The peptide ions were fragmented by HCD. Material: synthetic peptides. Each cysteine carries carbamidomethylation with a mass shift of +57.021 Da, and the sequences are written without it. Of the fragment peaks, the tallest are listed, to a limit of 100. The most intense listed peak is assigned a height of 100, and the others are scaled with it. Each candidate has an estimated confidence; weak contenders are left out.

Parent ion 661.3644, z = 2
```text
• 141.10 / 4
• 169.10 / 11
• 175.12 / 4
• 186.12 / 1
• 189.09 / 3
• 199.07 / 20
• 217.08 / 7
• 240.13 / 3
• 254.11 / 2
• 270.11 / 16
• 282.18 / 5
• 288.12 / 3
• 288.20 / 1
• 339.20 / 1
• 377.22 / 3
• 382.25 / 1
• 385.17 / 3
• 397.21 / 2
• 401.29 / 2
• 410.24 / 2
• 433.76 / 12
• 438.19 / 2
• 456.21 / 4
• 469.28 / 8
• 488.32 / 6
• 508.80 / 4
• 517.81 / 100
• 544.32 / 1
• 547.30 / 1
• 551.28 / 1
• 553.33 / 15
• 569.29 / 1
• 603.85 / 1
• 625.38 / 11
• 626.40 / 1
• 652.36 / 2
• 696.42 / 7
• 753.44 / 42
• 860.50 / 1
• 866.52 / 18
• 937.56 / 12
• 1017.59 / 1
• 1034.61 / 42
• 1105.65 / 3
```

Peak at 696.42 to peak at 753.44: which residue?
The match is glycine (G): gap 57.02, residue mass 57.02.

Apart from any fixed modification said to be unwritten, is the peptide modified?
The answer is no.

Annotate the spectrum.
y1 +R (175.12), y2 +L (288.20), y3 +L (401.29), y4 +S (488.32), y5 +H (625.38), y6 +A (696.42), y7 +G (753.44), y7^2 (377.22), y8 +L (866.52), y8^2 (433.76), y9 +A (937.56), y9^2 (469.28), y10 +P (1034.61), y10^2 (517.81), y11 +A (1105.65), y11^2 (553.33), y12^2 +T (603.85), b2 +DT (217.08), b3 +A (288.12), b4 +P (385.17), b5 +A (456.21), b6 +L (569.29), y10-NH3 (1017.59), y10-H2O^2 (508.80), y11-H2O^2 (544.32), b2-H2O (199.07), b3-H2O (270.11), b5-H2O (438.19), b6-H2O (551.28), a2 (189.09), prec-H2O^2 (652.36), int. AP-CO (141.10), int. AP (169.10), int. APA (240.13), int. PAL (282.18), int. PALG (339.20), int. PALGA (410.24), int. PALGAH (547.30)

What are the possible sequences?
DTAPALGAHSLLR 99%

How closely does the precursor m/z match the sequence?
The calculated m/z is 661.3648, so the error is -0.6 ppm.

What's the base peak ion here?
The peak at m/z 517.81 is assigned to y10^2, which represents the last 10 residues (PALGAHSLLR), charge 2+.

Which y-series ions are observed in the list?
y1, y2, y3, y4, y5, y6, y7, y8, y9, y10, y11 and y12.